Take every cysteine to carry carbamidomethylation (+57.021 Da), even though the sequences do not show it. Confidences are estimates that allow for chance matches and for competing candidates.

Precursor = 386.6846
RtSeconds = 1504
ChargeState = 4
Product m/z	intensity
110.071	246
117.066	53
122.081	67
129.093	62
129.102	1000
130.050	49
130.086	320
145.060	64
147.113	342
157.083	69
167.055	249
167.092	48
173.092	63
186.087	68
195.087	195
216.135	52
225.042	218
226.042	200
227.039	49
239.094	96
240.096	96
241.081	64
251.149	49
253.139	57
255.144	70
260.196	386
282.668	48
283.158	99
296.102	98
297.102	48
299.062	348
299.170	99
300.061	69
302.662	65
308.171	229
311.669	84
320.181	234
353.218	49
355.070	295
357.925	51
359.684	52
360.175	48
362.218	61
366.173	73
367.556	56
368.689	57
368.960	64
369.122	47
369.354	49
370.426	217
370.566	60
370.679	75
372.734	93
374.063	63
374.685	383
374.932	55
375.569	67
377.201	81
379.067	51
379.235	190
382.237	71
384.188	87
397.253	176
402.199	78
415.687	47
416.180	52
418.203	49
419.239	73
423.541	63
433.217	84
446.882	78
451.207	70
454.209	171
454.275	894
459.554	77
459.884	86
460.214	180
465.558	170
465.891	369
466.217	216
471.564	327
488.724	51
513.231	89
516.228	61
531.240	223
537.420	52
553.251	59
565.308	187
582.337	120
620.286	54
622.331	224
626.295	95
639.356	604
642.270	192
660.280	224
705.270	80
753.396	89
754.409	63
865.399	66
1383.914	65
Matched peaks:
* 129.102 = y1-H2O
* 454.275 = y4
* 639.356 = y6
* 260.196 = y2
* 147.113 = y1
* 471.564 = y13^3+
* 130.086 = y1-NH3
* 110.071 = Imm-H
* 320.181 = y6^2+
* 308.171 = GHL internal
* 622.331 = y6-NH3
* 565.308 = y5-NH3
* 397.253 = y3
* 582.337 = y5
* 283.158 = y5-NH3^2+
* 626.295 = y11-NH3^2+
* 753.396 = y7
* 433.217 = y8-NH3^2+
* 311.669 = y6-NH3^2+
* 377.201 = y7^2+
* 402.199 = GSKE internal
* 423.541 = y11^3+
* 516.228 = KEEE internal
* 368.689 = y7-NH3^2+
ID: MGSKEEENGQGHLK [99%]
Modifications: none
Molecular formula: C62H102N20O24S
Theoretical neutral mass: 1542.7097 Da
Precursor error: -0.2 ppm
Matched intensity: 44%
Bond coverage: 9 of 13
From protein: Phosphorylated adapter RNA export protein (PHAX, Q9H814)
Neutral mass: 1542.709 Da
Order taken from the database: G2-S3, K4-E7

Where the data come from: The origin of the sample is Homo sapiens. Protein cleavage by trypsin. Fragmentation | HCD.